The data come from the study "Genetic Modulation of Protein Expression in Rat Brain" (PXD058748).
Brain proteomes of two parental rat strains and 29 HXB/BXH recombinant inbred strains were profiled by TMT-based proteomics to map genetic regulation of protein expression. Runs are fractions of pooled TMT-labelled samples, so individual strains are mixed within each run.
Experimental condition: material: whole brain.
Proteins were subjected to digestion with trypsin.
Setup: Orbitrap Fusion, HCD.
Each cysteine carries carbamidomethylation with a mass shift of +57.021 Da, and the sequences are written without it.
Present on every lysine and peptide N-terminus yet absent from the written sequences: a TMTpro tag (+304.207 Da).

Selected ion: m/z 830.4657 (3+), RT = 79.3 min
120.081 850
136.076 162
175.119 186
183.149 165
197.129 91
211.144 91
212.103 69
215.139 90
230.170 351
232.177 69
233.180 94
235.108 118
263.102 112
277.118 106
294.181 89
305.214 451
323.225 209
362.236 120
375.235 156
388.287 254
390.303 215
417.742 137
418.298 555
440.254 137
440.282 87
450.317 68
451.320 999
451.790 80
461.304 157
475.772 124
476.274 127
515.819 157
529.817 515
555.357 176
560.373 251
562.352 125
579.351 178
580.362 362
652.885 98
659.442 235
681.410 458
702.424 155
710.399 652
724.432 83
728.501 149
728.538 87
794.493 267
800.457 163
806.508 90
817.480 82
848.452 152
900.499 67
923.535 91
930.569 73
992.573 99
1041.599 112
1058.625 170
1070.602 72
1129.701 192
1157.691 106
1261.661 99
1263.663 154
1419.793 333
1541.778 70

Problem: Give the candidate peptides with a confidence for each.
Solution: IRENIQVFDFELTEK - 99%

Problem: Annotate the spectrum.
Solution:
m/z 120.081: imm. F
m/z 197.129: int LT-18
m/z 215.139: int LT
m/z 235.108: int FD-28
m/z 263.102: int FD
m/z 277.118: int FE
m/z 305.214: whole tag
m/z 390.303: a1
m/z 418.298: b1
m/z 451.320: y1
m/z 529.817: b6^2
m/z 562.352: y2-18
m/z 579.351: b7^2
m/z 580.362: y2
m/z 652.885: b8^2
m/z 681.410: y3
m/z 710.399: b9^2
m/z 794.493: y4
m/z 800.457: b4-17
m/z 817.480: b4
m/z 848.452: b11^2
m/z 923.535: y5
m/z 930.569: b5
m/z 1041.599: b6-17
m/z 1058.625: b6
m/z 1070.602: y6
m/z 1129.701: a7
m/z 1157.691: b7
m/z 1419.793: b9

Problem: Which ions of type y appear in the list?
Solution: y1, y2, y3, y4, y5 and y6.

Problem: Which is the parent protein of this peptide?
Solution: 1,5-anhydro-D-fructose reductase (Akr1e2, Q5U1Y4), residues 255 to 269; number of other genes with the same peptide: 1.

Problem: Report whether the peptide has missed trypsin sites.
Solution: It contains 1, located after R2.

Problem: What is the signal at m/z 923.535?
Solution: The identity of the m/z 923.535 peak is y5: the last 5 residues (ELTEK), charge 1+.